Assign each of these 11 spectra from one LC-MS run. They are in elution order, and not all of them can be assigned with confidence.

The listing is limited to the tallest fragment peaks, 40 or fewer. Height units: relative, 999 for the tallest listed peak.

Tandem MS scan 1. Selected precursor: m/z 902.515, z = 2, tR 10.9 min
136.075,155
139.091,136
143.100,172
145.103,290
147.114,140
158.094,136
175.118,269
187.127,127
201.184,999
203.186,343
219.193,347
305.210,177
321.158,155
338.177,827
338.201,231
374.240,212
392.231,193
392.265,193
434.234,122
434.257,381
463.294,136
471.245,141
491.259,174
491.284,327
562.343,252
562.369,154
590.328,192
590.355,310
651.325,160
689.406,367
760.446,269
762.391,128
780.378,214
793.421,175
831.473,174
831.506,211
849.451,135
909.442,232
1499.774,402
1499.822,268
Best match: (+304.21)-SAK(+304.21)EEIAEYR, probability 0.90
Calculated monoisotopic mass: 1802.9988 Da; Explained intensity: 23%; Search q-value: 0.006; Neutral mass: 1803.015 Da
Fragment ions:
ion	m/z
Imm-Y	136.08
y1-NH3	158.09
y1	175.12
intact tag	305.21
y2-NH3	321.16
y2	338.18
y6-H2O	762.39
y6	780.38
y7	909.44

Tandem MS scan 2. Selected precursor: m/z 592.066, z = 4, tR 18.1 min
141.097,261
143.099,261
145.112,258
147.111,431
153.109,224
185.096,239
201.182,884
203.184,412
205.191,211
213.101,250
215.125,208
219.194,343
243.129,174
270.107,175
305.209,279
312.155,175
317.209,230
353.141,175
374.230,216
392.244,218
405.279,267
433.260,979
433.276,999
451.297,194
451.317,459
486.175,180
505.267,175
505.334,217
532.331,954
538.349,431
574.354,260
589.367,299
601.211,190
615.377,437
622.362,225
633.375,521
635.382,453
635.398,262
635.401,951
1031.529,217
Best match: (+304.21)-QVTPDGESDEVGVIPSK(+304.21), probability 0.90
Calculated monoisotopic mass: 2364.2634 Da; Explained intensity: 24%; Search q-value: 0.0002; Neutral mass: 2364.235 Da
Fragment ions:
ion	m/z
internal PDG	270.11
intact tag	305.21
a1	405.28
y1	451.32
y2	538.35
internal PDGESD	601.21
b3-H2O	615.38
y3	635.40
b7	1031.53

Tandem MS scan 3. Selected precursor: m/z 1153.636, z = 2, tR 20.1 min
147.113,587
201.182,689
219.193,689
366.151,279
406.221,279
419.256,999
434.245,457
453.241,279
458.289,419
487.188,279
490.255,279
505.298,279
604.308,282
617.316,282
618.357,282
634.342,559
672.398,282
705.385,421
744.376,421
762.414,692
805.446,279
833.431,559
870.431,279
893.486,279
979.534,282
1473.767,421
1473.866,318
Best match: (+304.21)-NTNAGAPPGTAYQSPLSLSR, probability 0.90
Calculated monoisotopic mass: 2305.1969 Da; Explained intensity: 40%; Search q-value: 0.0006; Neutral mass: 2305.257 Da
Fragment ions:
ion	m/z
b1	419.26
b3-NH3	617.32
b3	634.34
y6	672.40
b4	705.39
b5	762.41
a6	805.45
b6	833.43
y14	1473.77

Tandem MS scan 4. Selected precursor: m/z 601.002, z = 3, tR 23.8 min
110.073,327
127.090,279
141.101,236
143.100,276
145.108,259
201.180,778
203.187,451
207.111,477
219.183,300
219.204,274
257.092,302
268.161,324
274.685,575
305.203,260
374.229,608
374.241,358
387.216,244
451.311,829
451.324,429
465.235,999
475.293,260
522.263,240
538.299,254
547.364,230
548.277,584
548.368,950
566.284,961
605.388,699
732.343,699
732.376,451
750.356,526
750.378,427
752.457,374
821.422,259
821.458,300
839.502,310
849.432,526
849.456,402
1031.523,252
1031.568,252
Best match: (+304.21)-C(+57.02)TPSVISFGPK(+304.21), probability 0.99
Calculated monoisotopic mass: 1800.0065 Da; Explained intensity: 44%; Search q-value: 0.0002; Neutral mass: 1799.984 Da
Fragment ions:
ion	m/z
y2 2+	274.69
y1	451.32
b1	465.24
a2	538.30
b2-H2O	548.28
y2	548.37
b2	566.28
y3	605.39
b4-H2O	732.38
b4	750.38
y4	752.46
y5	839.50
b5	849.46
b7-H2O	1031.57

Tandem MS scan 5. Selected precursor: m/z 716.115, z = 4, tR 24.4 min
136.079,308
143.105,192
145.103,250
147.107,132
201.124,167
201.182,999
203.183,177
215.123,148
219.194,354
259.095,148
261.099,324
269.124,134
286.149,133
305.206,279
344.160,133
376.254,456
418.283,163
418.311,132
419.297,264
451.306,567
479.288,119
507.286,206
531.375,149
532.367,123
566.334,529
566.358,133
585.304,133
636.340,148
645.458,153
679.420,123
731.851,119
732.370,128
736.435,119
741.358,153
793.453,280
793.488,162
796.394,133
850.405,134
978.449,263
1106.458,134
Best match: (+304.21)-AMEVDERPTEQYSDIGGLDK(+304.21), probability 0.90
Calculated monoisotopic mass: 2860.4374 Da; Explained intensity: 18%; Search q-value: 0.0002; Neutral mass: 2860.431 Da
Fragment ions:
ion	m/z
b1	376.25
a2	479.29
b2	507.29
b3	636.34
y3	679.42
b10 2+	731.85
y5	793.49
b14 2+	978.45

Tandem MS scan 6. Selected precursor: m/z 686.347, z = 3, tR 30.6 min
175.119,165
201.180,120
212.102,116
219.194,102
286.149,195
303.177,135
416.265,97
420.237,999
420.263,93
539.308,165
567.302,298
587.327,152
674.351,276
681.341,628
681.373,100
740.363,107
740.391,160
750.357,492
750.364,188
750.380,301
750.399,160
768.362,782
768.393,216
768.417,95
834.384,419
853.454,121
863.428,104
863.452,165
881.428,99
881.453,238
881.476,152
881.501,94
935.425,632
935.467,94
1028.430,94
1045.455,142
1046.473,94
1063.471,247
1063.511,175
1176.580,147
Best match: (+304.21)-DFNSIIQTC(+57.02)SGNIQR, probability 0.99
Calculated monoisotopic mass: 2056.0314 Da; Explained intensity: 61%; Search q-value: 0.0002; Neutral mass: 2056.019 Da
Fragment ions:
ion	m/z
y1	175.12
y2-NH3	286.15
y2	303.18
y3	416.27
b1	420.24
a2	539.31
b2	567.30
y5	587.33
y6	674.35
b3	681.34
a4	740.39
b4-H2O	750.38
b4	768.39
y7	834.38
b5-H2O	863.45
b5	881.48
y8	935.43
y9-NH3	1046.47
y9	1063.51
y10	1176.58

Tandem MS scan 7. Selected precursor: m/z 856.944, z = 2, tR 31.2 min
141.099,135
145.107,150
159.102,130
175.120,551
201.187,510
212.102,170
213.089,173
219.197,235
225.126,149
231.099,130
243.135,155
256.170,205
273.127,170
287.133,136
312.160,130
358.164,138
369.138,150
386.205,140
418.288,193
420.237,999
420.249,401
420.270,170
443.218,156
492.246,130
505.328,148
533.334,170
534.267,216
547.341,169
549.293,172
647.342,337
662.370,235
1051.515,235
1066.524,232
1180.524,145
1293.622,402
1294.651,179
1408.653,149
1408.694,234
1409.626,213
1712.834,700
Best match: (+304.21)-DIESSTEIMLDR, probability 0.90
Calculated monoisotopic mass: 1711.8605 Da; Explained intensity: 37%; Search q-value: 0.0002; Neutral mass: 1711.873 Da
Fragment ions:
ion	m/z
y1	175.12
y3-NH3	386.21
b1	420.24
a2	505.33
y4	534.27
y5	647.34
b3	662.37
y9	1051.52
b7	1066.52
y11	1293.62

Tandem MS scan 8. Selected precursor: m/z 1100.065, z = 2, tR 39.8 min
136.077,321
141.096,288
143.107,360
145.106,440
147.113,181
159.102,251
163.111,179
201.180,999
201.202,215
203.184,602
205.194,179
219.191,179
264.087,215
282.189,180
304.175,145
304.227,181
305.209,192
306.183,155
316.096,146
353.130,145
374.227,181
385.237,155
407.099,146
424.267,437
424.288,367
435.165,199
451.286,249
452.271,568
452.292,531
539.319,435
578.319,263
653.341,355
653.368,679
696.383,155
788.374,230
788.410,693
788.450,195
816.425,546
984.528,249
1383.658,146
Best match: (+304.21)-FSGGYPALMDC(+57.02)MNK(+304.21), probability 0.90
Calculated monoisotopic mass: 2198.0784 Da; Explained intensity: 29%; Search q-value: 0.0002; Neutral mass: 2198.115 Da
Fragment ions:
ion	m/z
Imm-Y	136.08
a1	424.29
b1	452.29
b2	539.32
b3-H2O	578.32
b4	653.37
b5	816.43
b7	984.53
y9	1383.66

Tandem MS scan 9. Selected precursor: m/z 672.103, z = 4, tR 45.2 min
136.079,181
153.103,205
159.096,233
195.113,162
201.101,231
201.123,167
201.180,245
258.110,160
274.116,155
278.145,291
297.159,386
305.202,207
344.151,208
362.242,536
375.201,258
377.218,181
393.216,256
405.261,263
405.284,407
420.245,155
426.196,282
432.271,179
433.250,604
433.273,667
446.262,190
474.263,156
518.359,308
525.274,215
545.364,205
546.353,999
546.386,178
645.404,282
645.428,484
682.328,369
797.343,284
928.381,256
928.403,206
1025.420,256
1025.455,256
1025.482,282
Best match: (+304.21)-GAIVPAQEVPPPTVPMDYSWAR, probability 0.90
Calculated monoisotopic mass: 2684.3939 Da; Explained intensity: 38%; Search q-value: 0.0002; Neutral mass: 2684.383 Da
Fragment ions:
ion	m/z
internal PAQ	297.16
internal PPPT	393.22
a2	405.28
b2	433.27
a3	518.36
b3	546.35
b4	645.43
y5	682.33
y7	928.40
y8	1025.46

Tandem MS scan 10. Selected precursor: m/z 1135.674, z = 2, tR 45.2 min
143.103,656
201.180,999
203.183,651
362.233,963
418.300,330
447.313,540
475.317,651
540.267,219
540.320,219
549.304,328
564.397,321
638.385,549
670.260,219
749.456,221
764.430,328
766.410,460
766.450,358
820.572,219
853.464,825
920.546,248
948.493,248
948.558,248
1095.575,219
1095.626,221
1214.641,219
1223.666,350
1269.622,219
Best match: (+304.21)-GIYQSLEGAVQAGQLK(+304.21), probability 0.90
Calculated monoisotopic mass: 2269.2892 Da; Explained intensity: 39%; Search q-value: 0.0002; Neutral mass: 2269.333 Da
Fragment ions:
ion	m/z
b1	362.23
b2	475.32
y2	564.40
b3	638.39
b4	766.45
b5	853.46
b6-H2O	948.56
b9	1223.67

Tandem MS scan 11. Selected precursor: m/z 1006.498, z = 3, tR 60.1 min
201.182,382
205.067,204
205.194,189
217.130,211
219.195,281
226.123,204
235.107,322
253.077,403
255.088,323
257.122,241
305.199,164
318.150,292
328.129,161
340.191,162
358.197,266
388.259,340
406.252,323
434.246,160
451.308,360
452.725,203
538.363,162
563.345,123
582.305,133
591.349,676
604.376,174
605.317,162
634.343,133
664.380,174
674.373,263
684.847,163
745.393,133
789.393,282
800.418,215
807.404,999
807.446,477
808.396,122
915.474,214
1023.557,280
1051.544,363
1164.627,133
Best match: (+304.21)-TGQTDPFLGM(+15.99)MMGLGGGMDFDSK(+304.21), probability 0.65; or (+304.21)-TGQTDPFLGMM(+15.99)MGLGGGMDFDSK(+304.21), probability 0.10; or (+304.21)-TGQTDPFLGMMMGLGGGM(+15.99)DFDSK(+304.21), probability 0.05; or (+304.21)-TGQTDPFLGMMM(+15.99)GLGGGMDFDSK(+304.21), probability 0.05
Too few site-determining ions to place the modification firmly.
Neutral mass: 3016.472 Da
Fragment ions, taking the likeliest candidate:
ion	m/z
internal LGM(+15.99)	318.15
b1	406.25
a3	563.35
b3	591.35
b4-H2O	674.37
b5-H2O	789.39
b5	807.40
y5	915.47
b7	1051.54
b8	1164.63

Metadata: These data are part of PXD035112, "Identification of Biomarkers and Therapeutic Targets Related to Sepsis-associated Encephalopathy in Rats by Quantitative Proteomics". The sample under study is from Rattus norvegicus. Cleaved with trypsin. The mass spectrometer was TripleTOF 5600.